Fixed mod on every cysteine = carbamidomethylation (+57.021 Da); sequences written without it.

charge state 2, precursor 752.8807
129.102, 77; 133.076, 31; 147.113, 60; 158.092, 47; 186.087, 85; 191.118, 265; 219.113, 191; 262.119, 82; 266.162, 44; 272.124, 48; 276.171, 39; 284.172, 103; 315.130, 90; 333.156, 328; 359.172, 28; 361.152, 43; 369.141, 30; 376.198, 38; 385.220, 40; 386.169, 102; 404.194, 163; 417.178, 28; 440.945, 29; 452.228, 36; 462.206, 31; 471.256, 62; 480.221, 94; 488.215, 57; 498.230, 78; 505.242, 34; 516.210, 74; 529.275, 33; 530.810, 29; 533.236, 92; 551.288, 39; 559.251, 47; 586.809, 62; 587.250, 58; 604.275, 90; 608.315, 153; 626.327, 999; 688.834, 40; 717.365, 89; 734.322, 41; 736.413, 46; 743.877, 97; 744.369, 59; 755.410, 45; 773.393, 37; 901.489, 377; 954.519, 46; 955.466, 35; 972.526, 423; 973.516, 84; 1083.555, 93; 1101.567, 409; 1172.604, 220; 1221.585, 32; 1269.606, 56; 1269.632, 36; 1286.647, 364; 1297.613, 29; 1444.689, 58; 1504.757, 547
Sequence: AFNAEAFKPGSTHK
Estimated confidence: confident, 99%
Alternative assignments: nothing close
Elemental formula: C68H101N19O20
Mass error: -0.1 ppm
Bonds covered: 11 of 13
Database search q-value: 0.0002
Source protein: Protein RRP5 homolog (Pdcd11, Q6NS46)
Observed mass: 1503.747 Da
Stretches of unproven order: F7-K8, G10-S11
Peaks accounted for:
m/z 129.102: y1-H2O
m/z 147.113: y1
m/z 158.092: int. NA-CO
m/z 186.087: int. NA
m/z 191.118: a2
m/z 219.113: b2
m/z 262.119: int. FN
m/z 266.162: y2-H2O
m/z 272.124: int. AEA
m/z 276.171: int. FK
m/z 284.172: y2
m/z 315.130: int. NAE
m/z 333.156: b3
m/z 376.198: a4
m/z 385.220: y3
m/z 386.169: int. NAEA
m/z 404.194: b4
m/z 480.221: int. PGSTH
m/z 505.242: a5
m/z 516.210: b5-NH3
m/z 529.275: y5
m/z 533.236: b5
m/z 551.288: y10²⁺
m/z 586.809: y11²⁺
m/z 587.250: b6-NH3
m/z 604.275: b6
m/z 608.315: y6-H2O
m/z 626.327: y6
m/z 717.365: y13²⁺
m/z 734.322: b7-NH3
m/z 736.413: y7-H2O
m/z 743.877: precursor-H2O²⁺
m/z 744.369: precursor-NH3²⁺
m/z 901.489: y8
m/z 954.519: y9-H2O
m/z 972.526: y9
m/z 1083.555: y10-H2O
m/z 1101.567: y10
m/z 1172.604: y11
m/z 1221.585: b12
m/z 1269.632: y12-NH3
m/z 1286.647: y12
m/z 1504.757: precursor

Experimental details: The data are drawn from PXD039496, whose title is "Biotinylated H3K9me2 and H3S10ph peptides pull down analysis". Taxon: Mus musculus. Experimental condition: strain: EGFP-SSC cell line; material: spermatogonial stem cell lysate; treatment: H3K9me2 peptide bait; time: 48 h differentiation co-culture; extract: biotin-streptavidin peptide pull-down, on-bead digest. Peptides were produced with trypsin as the protease. The data come from Orbitrap Fusion Lumos. The peak lists were processed by MaxQuant, which moves fragments of known charge to their 1+ m/z.